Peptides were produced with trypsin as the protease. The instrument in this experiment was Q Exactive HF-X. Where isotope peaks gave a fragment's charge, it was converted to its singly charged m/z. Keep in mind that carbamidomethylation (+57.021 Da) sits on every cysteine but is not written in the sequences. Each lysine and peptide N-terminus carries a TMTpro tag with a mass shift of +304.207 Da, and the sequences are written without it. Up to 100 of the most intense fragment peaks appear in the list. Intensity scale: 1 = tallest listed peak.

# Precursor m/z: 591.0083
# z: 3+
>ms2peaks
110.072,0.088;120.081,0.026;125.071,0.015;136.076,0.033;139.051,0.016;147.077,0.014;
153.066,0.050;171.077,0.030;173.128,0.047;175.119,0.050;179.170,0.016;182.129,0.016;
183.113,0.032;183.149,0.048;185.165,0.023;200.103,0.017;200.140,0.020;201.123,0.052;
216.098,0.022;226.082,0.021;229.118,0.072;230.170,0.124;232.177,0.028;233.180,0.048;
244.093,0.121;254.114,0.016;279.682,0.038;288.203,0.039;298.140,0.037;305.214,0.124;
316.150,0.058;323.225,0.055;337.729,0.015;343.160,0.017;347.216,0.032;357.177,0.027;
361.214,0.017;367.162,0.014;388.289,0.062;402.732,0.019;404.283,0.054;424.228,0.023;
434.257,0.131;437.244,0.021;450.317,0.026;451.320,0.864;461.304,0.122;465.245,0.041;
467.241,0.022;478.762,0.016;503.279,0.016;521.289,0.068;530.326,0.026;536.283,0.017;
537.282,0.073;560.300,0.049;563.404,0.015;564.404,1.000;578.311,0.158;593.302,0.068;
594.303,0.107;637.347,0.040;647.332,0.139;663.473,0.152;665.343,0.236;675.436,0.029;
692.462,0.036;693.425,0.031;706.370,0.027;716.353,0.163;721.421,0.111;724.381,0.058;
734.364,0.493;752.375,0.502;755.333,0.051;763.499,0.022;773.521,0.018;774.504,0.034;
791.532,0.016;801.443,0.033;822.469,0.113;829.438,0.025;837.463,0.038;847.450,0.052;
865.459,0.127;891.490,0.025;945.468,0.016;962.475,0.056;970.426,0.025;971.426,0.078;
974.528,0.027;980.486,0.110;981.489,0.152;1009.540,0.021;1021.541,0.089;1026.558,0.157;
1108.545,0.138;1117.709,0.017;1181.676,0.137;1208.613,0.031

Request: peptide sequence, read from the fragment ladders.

Precursor (3+) at m/z 591.0083: neutral mass 1770.003 Da.

y ions: C-terminus first, starting mass water plus a proton (19.018):
y1 451.320: +432.302 = K(+304.21)
y2 564.404: +113.084 = L/I
y3 663.473: +99.069 = V
y4 791.532: +128.059 = Q
Gap between the last y ion and the whole peptide (MH+): 979.48 = residues not identified by this step

b ladder (N-terminus first), start = proton (1.007):
b1 434.257: +433.250 = E with the terminal +304.21
b2 521.289: +87.032 = S
b3 578.311: +57.022 = G
b4 665.343: +87.032 = S
b5 752.375: +87.032 = S
b6 865.459: +113.084 = L/I
b7 980.486: +115.027 = D
b8 1108.545: +128.059 = Q
Step from the last b ion to MH+ less water: 644.45 = residues not identified by this step

Spectrum assigned to ESGSSLDQVIK (calc. 1770.002 Da). These steps cannot tell L from I.

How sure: 99%
Fragment annotation: 451.320: y1+, 564.404: y2+, 663.473: y3+, 791.532: y4+, 434.257: b1+, 521.289: b2+, 578.311: b3+, 665.343: b4+, 752.375: b5+, 865.459: b6+, 980.486: b7+, 1108.545: b8+, 773.521: y4-H2O+, 774.504: y4-NH3+, 503.279: b2-H2O+, 560.300: b3-H2O+, 647.332: b4-H2O+, 734.364: b5-H2O+, 847.450: b6-H2O+, 962.475: b7-H2O+, 637.347: a4+, 724.381: a5+, 837.463: a6+, 173.128: int(SL-CO), 183.113: int(SL-H2O), 201.123: int(SL), 216.098: int(DQ-CO), 229.118: int(LD), 244.093: int(DQ), 298.140: int(SLD-H2O), 316.150: int(SLD), 343.160: int(DQV), 357.177: int(LDQ), 305.214: whole tag